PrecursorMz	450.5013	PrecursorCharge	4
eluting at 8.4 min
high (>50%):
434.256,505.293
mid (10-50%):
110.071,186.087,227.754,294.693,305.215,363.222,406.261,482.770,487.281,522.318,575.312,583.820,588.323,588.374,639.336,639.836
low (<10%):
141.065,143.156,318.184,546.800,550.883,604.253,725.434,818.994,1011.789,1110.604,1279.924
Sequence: [TMTpro]-EAQGQQQHHK[TMTpro]
ID confidence: secure, 98%
Mods: a TMTpro tag on the N-terminus and a TMTpro tag on K10; Elemental formula: C64[13C]14H125N21[15N]4O23; Matched intensity: 76%; Bond coverage: 5 of 9; Neutral mass: 1797.976 Da; Residues whose order the peaks leave open: G4-Q7, H9-K10
Peak annotations:
m/z 110.071: imm(H)
m/z 186.087: int QG
m/z 294.693: y2++
m/z 305.215: cleaved tag
m/z 363.222: y3++
m/z 406.261: a1
m/z 434.256: b1
m/z 482.770: y5-NH3++
m/z 487.281: b2-H2O
m/z 505.293: b2
m/z 546.800: y6-NH3++
m/z 575.312: y7-NH3++
m/z 583.820: y7++
m/z 588.374: y2
m/z 639.336: y8-NH3++
m/z 639.836: y8-NH3++ isotope
m/z 725.434: y3

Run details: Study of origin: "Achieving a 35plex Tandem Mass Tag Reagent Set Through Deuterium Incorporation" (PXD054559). The sample was obtained from Homo sapiens. Recorded for this sample: material: cells. The digestion used trypsin. These are HCD spectra.